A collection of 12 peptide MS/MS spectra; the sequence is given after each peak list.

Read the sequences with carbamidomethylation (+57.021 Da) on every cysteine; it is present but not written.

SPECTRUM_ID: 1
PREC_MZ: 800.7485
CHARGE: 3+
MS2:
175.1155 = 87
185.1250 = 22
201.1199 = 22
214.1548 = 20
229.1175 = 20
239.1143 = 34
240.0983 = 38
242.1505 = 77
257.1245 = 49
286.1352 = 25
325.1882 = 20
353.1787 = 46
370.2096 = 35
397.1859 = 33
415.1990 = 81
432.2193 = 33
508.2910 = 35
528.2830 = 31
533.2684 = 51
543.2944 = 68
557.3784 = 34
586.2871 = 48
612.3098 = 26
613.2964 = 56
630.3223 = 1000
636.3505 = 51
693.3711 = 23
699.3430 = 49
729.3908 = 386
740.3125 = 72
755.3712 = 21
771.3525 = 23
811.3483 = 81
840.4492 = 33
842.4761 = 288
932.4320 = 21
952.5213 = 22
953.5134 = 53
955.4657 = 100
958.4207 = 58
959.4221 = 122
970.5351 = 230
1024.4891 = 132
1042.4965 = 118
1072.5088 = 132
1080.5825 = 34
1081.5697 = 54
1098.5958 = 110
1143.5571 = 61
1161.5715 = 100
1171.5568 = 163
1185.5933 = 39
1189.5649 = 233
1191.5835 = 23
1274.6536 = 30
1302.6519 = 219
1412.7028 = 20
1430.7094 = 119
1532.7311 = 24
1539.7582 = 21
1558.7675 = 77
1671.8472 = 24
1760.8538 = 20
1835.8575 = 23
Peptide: ALSVHQGFDSFLQQLVPTAGER
Est. probability: 99%
Peak assignments: LQ-CO internal 214.1548, LQ internal 242.1505, QQ internal 257.1245, LQQ internal 370.2096, y4-NH3 415.1990, y4 432.2193, b5 508.2910, y5 533.2684, b11-H2O 2+ 586.2871, y6-H2O 612.3098, y6-NH3 613.2964, y6 630.3223, b6 636.3505, b7 693.3711, y7 729.3908, y8 842.4761, y9-H2O 952.5213, y9-NH3 953.5134, b9 955.4657, y9 970.5351, b10-H2O 1024.4891, b10 1042.4965, y10-H2O 1080.5825, y10-NH3 1081.5697, y10 1098.5958, a11 1161.5715, b11-H2O 1171.5568, b11 1189.5649, a12 1274.6536, b12 1302.6519, b13-H2O 1412.7028, b13 1430.7094, b14 1558.7675, b15 1671.8472

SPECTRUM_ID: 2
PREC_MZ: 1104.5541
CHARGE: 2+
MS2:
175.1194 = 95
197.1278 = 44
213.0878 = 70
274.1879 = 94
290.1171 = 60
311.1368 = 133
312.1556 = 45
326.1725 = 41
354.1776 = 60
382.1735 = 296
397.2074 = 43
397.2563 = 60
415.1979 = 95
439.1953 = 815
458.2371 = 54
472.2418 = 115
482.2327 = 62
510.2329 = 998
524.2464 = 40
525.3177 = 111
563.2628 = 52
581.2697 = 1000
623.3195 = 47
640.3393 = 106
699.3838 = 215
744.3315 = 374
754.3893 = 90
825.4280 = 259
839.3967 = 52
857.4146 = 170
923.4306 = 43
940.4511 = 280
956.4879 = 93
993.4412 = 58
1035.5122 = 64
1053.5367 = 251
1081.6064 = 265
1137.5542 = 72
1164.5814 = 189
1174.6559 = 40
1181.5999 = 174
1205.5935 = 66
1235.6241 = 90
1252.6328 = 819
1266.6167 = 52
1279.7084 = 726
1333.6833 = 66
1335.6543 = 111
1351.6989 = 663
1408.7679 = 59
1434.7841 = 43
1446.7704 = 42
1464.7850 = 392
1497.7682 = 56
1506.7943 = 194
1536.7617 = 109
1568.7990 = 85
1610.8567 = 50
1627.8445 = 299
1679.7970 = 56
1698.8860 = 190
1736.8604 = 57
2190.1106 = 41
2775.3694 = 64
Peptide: (pyro)-QAAGAGAAYLVAQLDANDQHLK
Est. probability: 99%
Peak assignments: b4 311.1368, a5 354.1776, b5 382.1735, y3 397.2563, b6 439.1953, b7 510.2329, y4 525.3177, b8-H2O 563.2628, b8 581.2697, y5-NH3 623.3195, y5 640.3393, b9 744.3315, y6 754.3893, y7 825.4280, b10-H2O 839.3967, b10 857.4146, y8-NH3 923.4306, y8 940.4511, b11 956.4879, y9-H2O 1035.5122, y9 1053.5367, y10-NH3 1164.5814, y10 1181.5999, y11 1252.6328, y12-H2O 1333.6833, y12 1351.6989, y13-H2O 1446.7704, y13 1464.7850, y14 1627.8445, y15 1698.8860

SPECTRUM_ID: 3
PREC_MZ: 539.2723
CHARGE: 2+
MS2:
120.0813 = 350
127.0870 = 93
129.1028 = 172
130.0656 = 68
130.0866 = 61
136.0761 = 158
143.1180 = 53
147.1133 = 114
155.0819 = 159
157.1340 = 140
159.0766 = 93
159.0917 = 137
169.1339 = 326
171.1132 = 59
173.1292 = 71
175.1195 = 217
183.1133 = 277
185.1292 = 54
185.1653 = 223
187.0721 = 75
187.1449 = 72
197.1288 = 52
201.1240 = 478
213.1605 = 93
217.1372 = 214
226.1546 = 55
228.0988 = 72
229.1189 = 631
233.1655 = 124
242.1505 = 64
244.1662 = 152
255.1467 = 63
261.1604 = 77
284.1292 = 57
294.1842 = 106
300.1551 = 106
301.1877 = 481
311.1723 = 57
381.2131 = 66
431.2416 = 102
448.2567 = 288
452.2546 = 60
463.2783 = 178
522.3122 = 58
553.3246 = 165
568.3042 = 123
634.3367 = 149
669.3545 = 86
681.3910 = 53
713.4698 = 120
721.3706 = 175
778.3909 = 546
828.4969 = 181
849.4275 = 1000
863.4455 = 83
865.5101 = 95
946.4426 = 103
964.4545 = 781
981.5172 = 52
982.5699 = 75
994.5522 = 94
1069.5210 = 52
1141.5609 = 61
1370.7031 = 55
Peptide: LDAGSWFGPK
Est. probability: 99%
Peak assignments: imm(F) 120.0813, GP-CO internal 127.0870, y1-H2O 129.1028, y1-NH3 130.0866, y1 147.1133, GP internal 155.0819, DA-CO internal 159.0766, imm(W) 159.0917, DA internal 187.0721, a2 201.1240, y2-H2O 226.1546, b2 229.1189, y2 244.1662, b3 300.1551, y3 301.1877, y4 448.2567, y5 634.3367, y6 721.3706, y7 778.3909, y8 849.4275, y9-H2O 946.4426, y9 964.4545

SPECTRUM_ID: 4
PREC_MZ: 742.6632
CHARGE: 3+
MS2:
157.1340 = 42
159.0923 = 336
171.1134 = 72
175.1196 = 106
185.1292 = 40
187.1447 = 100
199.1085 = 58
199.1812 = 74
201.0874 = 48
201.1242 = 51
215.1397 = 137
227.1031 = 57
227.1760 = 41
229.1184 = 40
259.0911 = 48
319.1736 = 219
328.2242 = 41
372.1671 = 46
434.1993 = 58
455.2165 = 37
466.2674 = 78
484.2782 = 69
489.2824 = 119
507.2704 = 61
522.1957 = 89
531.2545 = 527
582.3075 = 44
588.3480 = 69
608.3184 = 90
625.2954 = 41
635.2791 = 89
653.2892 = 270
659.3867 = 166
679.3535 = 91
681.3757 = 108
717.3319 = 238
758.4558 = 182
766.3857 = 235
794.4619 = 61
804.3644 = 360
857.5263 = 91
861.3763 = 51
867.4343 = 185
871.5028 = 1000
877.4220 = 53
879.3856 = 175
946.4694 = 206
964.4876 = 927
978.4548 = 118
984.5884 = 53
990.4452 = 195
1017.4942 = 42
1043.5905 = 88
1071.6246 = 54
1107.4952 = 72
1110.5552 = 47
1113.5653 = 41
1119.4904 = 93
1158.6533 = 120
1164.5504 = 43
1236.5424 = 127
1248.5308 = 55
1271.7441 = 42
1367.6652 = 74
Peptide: EHGTDLPEVEEWSWPDSGR
Est. probability: 99%
Peak assignments: imm(W) 159.0923, y1 175.1196, y3 319.1736, y4 434.1993, DLPE internal 455.2165, b5-H2O 522.1957, y5 531.2545, a6 625.2954, b6-H2O 635.2791, b6 653.2892, y6 717.3319, y7 804.3644, b8-H2O 861.3763, b8 879.3856, b9 978.4548, y8 990.4452, b10 1107.4952, y9 1119.4904, b11 1236.5424, y10 1248.5308

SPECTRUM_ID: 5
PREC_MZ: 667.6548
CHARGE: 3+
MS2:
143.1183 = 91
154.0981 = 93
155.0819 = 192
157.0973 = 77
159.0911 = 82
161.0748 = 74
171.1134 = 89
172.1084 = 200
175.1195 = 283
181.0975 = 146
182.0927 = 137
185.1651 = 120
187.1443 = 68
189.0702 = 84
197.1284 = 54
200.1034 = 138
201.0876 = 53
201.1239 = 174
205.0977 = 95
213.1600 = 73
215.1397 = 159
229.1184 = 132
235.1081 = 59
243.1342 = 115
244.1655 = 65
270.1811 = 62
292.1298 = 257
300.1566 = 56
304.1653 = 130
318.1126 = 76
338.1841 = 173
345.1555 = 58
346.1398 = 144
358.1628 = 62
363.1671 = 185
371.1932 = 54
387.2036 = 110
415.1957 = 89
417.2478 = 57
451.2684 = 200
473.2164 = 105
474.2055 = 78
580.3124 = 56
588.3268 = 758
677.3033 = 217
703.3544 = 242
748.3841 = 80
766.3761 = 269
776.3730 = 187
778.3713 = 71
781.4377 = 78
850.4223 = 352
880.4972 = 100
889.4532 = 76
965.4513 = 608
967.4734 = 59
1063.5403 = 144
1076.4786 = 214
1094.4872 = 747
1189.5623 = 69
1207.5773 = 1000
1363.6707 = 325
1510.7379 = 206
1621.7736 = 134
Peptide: QAYQFGVLEDFDHLYR
Est. probability: 99%
Peak assignments: GV internal 157.0973, a2 172.1084, y1 175.1195, b2-H2O 182.0927, VL-CO internal 185.1651, b2 200.1034, FG internal 205.0977, VL internal 213.1600, LE-CO internal 215.1397, AY internal 235.1081, LE internal 243.1342, GVL internal 270.1811, YQ internal 292.1298, FGV internal 304.1653, y2 338.1841, b3-H2O 345.1555, b3-NH3 346.1398, LED internal 358.1628, b3 363.1671, FGVL internal 417.2478, y3 451.2684, b4-H2O 473.2164, y4 588.3268, b6-H2O 677.3033, y5 703.3544, b7-H2O 776.3730, y6 850.4223, b8-H2O 889.4532, y7 965.4513, y8-H2O 1076.4786, y8 1094.4872, y9-H2O 1189.5623, y9 1207.5773, y11 1363.6707, y12 1510.7379, y13-NH3 1621.7736

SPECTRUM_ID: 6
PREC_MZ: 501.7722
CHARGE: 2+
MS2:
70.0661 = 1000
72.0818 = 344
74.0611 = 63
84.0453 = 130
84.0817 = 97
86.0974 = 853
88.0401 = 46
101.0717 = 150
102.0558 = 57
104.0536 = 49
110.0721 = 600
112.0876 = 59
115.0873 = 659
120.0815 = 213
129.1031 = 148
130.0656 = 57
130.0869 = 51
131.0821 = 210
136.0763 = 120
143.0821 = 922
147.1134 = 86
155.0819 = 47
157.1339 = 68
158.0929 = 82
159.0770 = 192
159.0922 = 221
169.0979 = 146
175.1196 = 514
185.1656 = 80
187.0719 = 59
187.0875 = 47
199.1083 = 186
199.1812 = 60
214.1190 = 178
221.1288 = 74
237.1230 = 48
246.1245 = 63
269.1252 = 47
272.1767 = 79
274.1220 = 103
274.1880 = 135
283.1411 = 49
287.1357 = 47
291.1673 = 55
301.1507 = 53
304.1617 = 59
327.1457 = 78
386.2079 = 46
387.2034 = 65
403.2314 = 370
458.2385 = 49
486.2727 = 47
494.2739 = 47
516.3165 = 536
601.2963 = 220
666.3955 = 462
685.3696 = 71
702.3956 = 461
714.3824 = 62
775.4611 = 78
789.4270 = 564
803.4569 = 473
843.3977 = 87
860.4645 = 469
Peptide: AAASWIVER
Est. probability: 99%
Peak assignments: imm(V) 72.0818, imm(E-H2O) 84.0453, imm(L/I) 86.0974, imm(E) 102.0558, imm(R-NH3) 112.0876, a2 115.0873, AS-CO internal 131.0821, b2 143.0821, y1-NH3 158.0929, AS internal 159.0770, imm(W) 159.0922, y1 175.1196, b3 214.1190, SW-CO internal 246.1245, SW internal 274.1220, b4-H2O 283.1411, y2-NH3 287.1357, b4 301.1507, y2 304.1617, y3-NH3 386.2079, SWI internal 387.2034, y3 403.2314, ASWI internal 458.2385, SWIV internal 486.2727, y4 516.3165, y5-NH3 685.3696, y5 702.3956, y6 789.4270, y7 860.4645

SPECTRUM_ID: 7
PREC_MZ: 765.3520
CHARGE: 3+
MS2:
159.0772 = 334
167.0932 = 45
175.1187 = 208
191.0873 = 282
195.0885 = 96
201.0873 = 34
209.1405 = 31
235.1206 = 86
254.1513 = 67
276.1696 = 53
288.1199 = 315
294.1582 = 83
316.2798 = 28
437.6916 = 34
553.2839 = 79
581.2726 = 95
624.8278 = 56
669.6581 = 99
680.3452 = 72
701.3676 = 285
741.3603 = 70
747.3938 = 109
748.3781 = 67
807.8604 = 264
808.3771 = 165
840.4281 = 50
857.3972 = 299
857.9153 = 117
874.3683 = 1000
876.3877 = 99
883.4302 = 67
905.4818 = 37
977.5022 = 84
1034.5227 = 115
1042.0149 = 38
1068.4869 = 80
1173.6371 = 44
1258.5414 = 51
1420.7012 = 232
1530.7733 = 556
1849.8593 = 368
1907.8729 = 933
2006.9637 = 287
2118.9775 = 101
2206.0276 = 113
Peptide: SAEVGHVVTRPDGDPCPCGQR
Est. probability: 90%
Peak assignments: b2 159.0772, GH-CO internal 167.0932, y1 175.1187, GH internal 195.0885, AE internal 201.0873, b3 288.1199, VGH internal 294.1582, y7 2+ 437.6916, b6 581.2726, b12 2+ 624.8278, b7 680.3452, y14 2+ 807.8604, y15 2+ 857.3972, y7 874.3683, y19 2+ 1068.4869, b14 1420.7012, y17 1907.8729, y18 2006.9637, y19-NH3 2118.9775

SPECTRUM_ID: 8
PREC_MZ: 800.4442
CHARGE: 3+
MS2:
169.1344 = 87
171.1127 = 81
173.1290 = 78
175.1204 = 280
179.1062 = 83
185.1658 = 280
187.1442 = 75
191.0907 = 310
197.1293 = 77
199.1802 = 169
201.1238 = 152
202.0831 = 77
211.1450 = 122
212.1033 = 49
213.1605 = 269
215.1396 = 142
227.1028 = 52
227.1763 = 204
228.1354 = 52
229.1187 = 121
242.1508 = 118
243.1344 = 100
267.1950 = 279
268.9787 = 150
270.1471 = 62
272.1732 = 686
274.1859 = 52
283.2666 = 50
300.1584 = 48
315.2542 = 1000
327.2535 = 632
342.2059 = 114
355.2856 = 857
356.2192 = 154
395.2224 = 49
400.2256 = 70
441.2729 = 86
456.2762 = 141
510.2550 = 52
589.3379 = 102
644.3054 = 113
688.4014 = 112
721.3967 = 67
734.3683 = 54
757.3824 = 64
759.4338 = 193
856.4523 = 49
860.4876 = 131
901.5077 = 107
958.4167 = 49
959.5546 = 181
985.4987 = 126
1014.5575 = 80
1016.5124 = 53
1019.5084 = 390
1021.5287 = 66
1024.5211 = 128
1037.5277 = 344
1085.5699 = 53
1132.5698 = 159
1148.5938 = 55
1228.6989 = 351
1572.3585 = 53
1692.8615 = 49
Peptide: LVEVVSCVLTAPTAVTAVTELAR
Est. probability: 90%
Peak assignments: y1 175.1204, a2 185.1658, b2 213.1605, TAP internal 270.1471, b3 342.2059, b4 441.2729, y5 589.3379, y6 688.4014, y7 759.4338, y8 860.4876, y9 959.5546, y21-NH3 2+ 1085.5699, y12 1228.6989

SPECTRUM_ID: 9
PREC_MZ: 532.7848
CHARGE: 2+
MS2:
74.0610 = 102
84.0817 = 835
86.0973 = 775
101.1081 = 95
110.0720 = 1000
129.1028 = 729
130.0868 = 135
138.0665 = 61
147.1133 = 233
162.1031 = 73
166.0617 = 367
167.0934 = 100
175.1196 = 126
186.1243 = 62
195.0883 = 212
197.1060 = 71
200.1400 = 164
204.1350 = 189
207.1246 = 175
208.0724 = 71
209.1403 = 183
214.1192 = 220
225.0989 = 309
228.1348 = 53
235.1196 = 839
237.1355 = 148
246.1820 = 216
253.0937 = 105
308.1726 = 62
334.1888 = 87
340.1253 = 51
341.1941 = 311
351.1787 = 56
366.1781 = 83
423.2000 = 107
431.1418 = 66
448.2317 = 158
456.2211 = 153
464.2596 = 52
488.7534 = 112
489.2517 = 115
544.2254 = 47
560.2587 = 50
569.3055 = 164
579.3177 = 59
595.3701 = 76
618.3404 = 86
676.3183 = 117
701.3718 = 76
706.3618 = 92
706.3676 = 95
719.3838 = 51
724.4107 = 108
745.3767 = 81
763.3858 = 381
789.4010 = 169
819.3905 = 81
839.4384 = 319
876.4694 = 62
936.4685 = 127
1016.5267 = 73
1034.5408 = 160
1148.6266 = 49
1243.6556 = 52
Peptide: KFIADEDVK
Est. probability: 99%
Peak assignments: imm(K-NH3) 84.0817, imm(L/I) 86.0973, a1 101.1081, y1-H2O 129.1028, y1-NH3 130.0868, y1 147.1133, y2 246.1820, y6 676.3183, y7 789.4010, b7 819.3905, y8 936.4685

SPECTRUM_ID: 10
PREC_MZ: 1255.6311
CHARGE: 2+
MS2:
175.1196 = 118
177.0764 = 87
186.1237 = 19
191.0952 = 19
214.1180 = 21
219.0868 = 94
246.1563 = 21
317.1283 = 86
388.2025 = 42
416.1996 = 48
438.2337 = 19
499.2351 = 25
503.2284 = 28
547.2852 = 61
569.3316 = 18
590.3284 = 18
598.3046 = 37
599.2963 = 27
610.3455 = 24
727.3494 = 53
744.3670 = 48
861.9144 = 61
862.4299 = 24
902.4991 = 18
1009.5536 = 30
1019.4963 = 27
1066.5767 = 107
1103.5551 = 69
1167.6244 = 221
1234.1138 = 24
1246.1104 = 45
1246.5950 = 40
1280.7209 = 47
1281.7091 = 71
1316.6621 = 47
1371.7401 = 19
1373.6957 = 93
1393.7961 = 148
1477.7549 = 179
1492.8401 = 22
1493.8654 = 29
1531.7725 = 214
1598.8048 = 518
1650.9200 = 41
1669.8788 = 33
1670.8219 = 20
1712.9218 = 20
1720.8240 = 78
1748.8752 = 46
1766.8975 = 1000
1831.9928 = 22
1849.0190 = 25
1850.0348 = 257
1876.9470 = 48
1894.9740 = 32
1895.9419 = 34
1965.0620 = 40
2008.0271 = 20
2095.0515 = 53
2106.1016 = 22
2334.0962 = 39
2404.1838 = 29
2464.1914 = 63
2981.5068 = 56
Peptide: MANVSLQPAPQGPSTEELISGVER
Est. probability: 90%
Peak assignments: y1 175.1196, NV-CO internal 186.1237, NV internal 214.1180, b3 317.1283, a4 388.2025, b4 416.1996, b5 503.2284, y5 547.2852, b6-H2O 598.3046, b6-NH3 599.2963, b7-NH3 727.3494, b7 744.3670, y8 902.4991, y12 1316.6621, y13 1373.6957, y15 1598.8048, y17-H2O 1748.8752, y17 1766.8975, y18-H2O 1876.9470, y18 1894.9740, y19 2008.0271, y20 2095.0515

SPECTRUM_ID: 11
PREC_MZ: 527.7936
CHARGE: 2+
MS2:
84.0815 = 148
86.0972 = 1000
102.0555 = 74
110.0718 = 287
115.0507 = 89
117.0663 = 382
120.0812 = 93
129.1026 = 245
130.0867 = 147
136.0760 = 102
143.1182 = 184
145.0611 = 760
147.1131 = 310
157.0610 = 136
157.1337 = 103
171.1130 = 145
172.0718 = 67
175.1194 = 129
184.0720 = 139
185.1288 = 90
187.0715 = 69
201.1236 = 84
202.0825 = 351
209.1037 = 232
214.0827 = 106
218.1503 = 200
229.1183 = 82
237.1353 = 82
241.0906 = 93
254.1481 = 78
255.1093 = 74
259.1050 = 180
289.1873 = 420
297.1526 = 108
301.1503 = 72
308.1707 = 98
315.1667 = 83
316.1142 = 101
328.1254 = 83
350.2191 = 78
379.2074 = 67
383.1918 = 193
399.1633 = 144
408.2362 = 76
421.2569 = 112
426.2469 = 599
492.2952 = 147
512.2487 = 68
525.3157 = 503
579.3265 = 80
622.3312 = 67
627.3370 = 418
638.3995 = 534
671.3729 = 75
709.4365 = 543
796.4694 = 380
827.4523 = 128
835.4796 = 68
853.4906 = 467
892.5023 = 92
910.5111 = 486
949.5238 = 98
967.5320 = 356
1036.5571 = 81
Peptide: GGISLPHFAR
Est. probability: 95%
Peak assignments: imm(L/I) 86.0972, imm(H) 110.0718, b2 115.0507, imm(F) 120.0812, y1 175.1194, b4-H2O 297.1526, b4 315.1667, y5 627.3370, y7 827.4523

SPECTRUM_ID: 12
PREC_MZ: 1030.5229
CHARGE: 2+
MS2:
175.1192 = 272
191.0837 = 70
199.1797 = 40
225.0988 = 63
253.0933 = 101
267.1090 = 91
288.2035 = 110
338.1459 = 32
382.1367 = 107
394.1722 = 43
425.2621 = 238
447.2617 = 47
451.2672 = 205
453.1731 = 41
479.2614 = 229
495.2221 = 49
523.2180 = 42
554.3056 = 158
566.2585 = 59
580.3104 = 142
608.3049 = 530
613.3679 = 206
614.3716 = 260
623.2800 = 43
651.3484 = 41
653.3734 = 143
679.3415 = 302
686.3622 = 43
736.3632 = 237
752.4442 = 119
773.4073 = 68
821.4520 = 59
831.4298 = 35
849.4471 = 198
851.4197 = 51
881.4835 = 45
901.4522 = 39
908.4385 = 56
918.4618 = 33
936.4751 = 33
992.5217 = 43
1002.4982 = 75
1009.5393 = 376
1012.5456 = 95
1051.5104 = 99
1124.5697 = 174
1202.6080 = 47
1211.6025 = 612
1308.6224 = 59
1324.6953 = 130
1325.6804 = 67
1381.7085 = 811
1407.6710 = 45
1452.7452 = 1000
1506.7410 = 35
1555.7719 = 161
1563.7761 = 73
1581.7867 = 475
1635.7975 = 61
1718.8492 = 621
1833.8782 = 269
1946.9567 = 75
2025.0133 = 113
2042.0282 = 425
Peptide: LLDHEAGLSDQEVVEHLR
Est. probability: 99%
Peak assignments: y1 175.1192, a2 199.1797, DH-CO internal 225.0988, DH internal 253.0933, HE internal 267.1090, y2 288.2035, HEA internal 338.1459, DHE internal 382.1367, y3 425.2621, a4 451.2672, DHEA internal 453.1731, b4 479.2614, LDHE internal 495.2221, y4 554.3056, a5 580.3104, b5 608.3049, a6 651.3484, y5 653.3734, b6 679.3415, b7 736.3632, y6 752.4442, a8 821.4520, b8-H2O 831.4298, b8 849.4471, y15-NH3 2+ 851.4197, y7 881.4835, y16-H2O 2+ 908.4385, b9-H2O 918.4618, b9 936.4751, y8-NH3 992.5217, y8 1009.5393, b10 1051.5104, y9 1124.5697, y10 1211.6025, y11 1324.6953, y12 1381.7085, b13 1407.6710, y13 1452.7452, b14 1506.7410, y14-H2O 1563.7761, y14 1581.7867, b15 1635.7975, y15 1718.8492, y16 1833.8782, y17 1946.9567

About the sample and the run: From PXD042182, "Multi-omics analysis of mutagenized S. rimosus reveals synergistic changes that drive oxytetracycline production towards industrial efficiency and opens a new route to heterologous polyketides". Organism: Streptomyces rimosus subsp. rimosus. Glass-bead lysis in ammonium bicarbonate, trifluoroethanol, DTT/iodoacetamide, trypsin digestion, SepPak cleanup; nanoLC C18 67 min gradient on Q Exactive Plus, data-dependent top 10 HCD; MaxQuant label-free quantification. enzyme=trypsin. The peak lists were processed by MaxQuant, which moves fragments of known charge to their 1+ m/z.